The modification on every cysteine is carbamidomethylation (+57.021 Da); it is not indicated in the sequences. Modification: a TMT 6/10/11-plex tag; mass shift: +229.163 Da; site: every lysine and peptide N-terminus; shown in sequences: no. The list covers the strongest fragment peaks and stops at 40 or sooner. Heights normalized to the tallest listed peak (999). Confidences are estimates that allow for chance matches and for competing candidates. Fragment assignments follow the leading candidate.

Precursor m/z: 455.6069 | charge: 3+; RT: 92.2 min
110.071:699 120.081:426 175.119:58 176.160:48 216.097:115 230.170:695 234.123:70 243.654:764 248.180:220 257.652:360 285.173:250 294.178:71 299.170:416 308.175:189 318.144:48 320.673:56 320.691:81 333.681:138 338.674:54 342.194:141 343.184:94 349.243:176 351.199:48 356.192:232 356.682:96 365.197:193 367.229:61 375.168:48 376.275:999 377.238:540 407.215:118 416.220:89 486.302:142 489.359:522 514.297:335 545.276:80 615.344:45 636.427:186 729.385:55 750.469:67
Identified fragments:
| m/z | ion |
|---|---|
| 376.275 | y1 +K |
| 489.359 | y2 +L |
| 636.427 | y3 +F |
| 750.469 | y4 +N |
| 377.238 | b1 +F |
| 514.297 | b2 +H |
| 257.652 | b2^2+ |
| 615.344 | b3 +T |
| 308.175 | b3^2+ |
| 729.385 | b4 +N |
| 365.197 | b4^2+ |
| 367.229 | y4-NH3^2+ |
| 299.170 | b3-H2O^2+ |
| 356.192 | b4-H2O^2+ |
| 356.682 | b4-NH3^2+ |
| 349.243 | a1 |
| 486.302 | a2 |
| 216.097 | internal TN |
| 110.071 | H immonium |
| 120.081 | F immonium |
| 230.170 | whole tag |
ID: FHTNFLK (99%)
Formula: C60[13C]8H103N13[15N]2O14; Calculated mass: 1363.8018 Da; Mass error: -2.1 ppm; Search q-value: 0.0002

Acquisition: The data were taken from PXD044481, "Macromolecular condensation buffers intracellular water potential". Biological source: Mus musculus. Sample details: material: primary lung fibroblasts; tmt channels: control, hypoosmotic, hyperosmotic, low temperature, high temperature (duplicates) mixed in one run. The protease used was trypsin. Fragmentation: HCD; instrument: Q Exactive.